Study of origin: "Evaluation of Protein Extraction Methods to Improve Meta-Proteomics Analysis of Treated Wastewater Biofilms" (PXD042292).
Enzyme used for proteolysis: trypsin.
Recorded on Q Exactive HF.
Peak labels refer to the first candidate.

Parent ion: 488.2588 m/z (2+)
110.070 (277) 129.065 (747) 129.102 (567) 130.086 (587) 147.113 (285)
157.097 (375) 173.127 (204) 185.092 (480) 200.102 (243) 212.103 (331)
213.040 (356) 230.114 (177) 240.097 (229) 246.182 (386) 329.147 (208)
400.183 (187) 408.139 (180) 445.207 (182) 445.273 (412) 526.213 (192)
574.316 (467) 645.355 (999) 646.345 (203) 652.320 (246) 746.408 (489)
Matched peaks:
147.113,y1
246.182,y2
445.273,y4
574.316,y5
645.355,y6
746.408,y7
129.065,b2
230.114,b3
129.102,y1-H2O
130.086,y1-NH3
212.103,b3-H2O
200.102,internal AQ
329.147,internal EAQ
400.183,internal AEAQ
Possible sequences:
1. GATTAEAQVK: almost certain, 99%
Modified residues: none; Elemental formula: C40H70N12O16; Calculated mass: 974.5033 Da; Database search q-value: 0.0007; Protein match: Putative signal peptide protein (L292_1747, S7WEM0); Species: Acinetobacter junii; Residues whose order the peaks leave open: G1-A2, A7-Q8